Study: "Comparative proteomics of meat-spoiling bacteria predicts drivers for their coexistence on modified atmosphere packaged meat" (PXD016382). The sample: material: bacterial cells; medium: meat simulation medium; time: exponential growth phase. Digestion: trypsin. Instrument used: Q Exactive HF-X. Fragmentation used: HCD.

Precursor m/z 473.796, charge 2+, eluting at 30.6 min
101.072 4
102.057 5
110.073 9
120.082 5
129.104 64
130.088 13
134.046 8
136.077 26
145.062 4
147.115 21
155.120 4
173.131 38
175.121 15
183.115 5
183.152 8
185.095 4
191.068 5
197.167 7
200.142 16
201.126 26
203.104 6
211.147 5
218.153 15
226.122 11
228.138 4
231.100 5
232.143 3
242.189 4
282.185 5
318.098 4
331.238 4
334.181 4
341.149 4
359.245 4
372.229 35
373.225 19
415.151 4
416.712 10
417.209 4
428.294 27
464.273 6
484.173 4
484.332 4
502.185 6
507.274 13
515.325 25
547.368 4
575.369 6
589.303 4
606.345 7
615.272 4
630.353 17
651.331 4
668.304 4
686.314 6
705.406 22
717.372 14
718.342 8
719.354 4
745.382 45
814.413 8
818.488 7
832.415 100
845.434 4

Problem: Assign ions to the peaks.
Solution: 147.115: y1 | 372.229: y3 | 705.406: y6 | 818.488: y7 | 242.189: b2 | 129.104: y1-H2O | 130.088: y1-NH3 | 282.185: b3-NH3 | 101.072: imm Q | 136.077: imm Y

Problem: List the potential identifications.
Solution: KIGYIPQK
How sure: 95%

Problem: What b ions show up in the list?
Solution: b2.

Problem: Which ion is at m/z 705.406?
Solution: Peak m/z 705.406 -> y6: the last 6 residues (GYIPQK), charge 1+.

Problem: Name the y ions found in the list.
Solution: y1, y3, y6 and y7.